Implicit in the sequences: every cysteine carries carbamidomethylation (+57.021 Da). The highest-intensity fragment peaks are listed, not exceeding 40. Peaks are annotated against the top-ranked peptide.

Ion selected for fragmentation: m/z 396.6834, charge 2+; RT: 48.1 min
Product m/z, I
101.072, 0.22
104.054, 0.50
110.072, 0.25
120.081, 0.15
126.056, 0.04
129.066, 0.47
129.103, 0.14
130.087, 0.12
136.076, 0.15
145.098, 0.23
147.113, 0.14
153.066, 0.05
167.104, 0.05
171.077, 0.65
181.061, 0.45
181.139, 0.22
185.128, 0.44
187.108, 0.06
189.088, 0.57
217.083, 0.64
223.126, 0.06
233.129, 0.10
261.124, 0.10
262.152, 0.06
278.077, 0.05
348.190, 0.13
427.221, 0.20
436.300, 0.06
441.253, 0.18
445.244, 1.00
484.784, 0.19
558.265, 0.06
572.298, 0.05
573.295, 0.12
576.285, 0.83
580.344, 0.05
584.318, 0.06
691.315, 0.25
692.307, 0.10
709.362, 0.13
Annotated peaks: y4 445.24, y5 576.29, b2 217.08, a2 189.09, immonium M 104.05, y6 691.32, y1-H2O 129.10, y1 147.11, y3 348.19, y1-NH3 130.09, y4++ 223.13
Top candidate: TDMPSNK
Estimated probability: 99%
Calculated monoisotopic mass: 791.3484 Da
Bonds covered: 5 of 6
From protein: DBF4-type zinc finger-containing protein 2 (ZDBF2, Q9HCK1)
Location: 313-319
Protein's organism: Homo sapiens
Measured neutral mass: 791.352 Da
Stretches of unproven order: S5-N6

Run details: The sample is from Homo sapiens. Sample details: material: cultured cells; method: SILAC triplex (light, medium, heavy), Q Exactive HCD DDA; mixed cell types: embryonic stem cells, embryonic stem cell-derived MSC, bone marrow-derived MSC; extract: cytosolic protein fraction; fraction: 4. The digestion used trypsin. The technique used to fragment the peptides was HCD.